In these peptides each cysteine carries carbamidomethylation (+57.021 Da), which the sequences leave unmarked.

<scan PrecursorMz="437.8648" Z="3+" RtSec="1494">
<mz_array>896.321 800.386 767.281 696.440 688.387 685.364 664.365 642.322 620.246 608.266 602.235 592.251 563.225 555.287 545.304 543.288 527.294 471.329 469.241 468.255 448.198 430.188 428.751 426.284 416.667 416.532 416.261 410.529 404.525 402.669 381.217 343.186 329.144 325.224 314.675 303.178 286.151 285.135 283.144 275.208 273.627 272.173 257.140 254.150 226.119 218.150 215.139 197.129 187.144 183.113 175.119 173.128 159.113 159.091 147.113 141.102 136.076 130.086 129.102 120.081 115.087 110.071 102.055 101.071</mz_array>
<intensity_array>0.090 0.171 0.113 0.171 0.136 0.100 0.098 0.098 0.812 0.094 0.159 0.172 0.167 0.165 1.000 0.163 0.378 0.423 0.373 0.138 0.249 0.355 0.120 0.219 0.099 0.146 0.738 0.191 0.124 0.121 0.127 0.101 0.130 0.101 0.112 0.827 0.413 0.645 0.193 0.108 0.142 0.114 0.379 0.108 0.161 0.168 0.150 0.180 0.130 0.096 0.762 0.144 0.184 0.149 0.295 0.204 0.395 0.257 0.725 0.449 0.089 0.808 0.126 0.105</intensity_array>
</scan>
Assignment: HFYDGM[+15.9949]EIQR
Posterior probability: 99%
Modifications: oxidation on M6
Intensity explained: 58%
Cleavages seen: 8 of 9
Observed mass: 1310.573 Da
Identified fragments:
545.304 → y4
303.178 → y2
620.246 → b5
110.071 → immonium H
175.119 → y1
416.261 → y3
285.135 → b2
120.081 → immonium F
286.151 → y2-NH3
136.076 → immonium Y
257.140 → a2
527.294 → y4-H2O
430.188 → b3-H2O
448.198 → b3
592.251 → a5
800.386 → y7-CH4SO
563.225 → b4
602.235 → b5-H2O
416.532 → precursor-CH4SO^3+
102.055 → immonium E
767.281 → b6
101.071 → immonium Q
685.364 → y6-CH4SO
896.321 → b7

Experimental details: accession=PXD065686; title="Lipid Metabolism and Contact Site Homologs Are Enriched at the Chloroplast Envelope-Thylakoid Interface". The sample originates from Lathyrus oleraceus. Experimental condition: material: chloroplast membrane fraction; extract: sucrose gradient membrane fraction, in-gel tryptic digest. Protease used: trypsin. The mass spectrometer used for acquisition was Orbitrap Eclipse.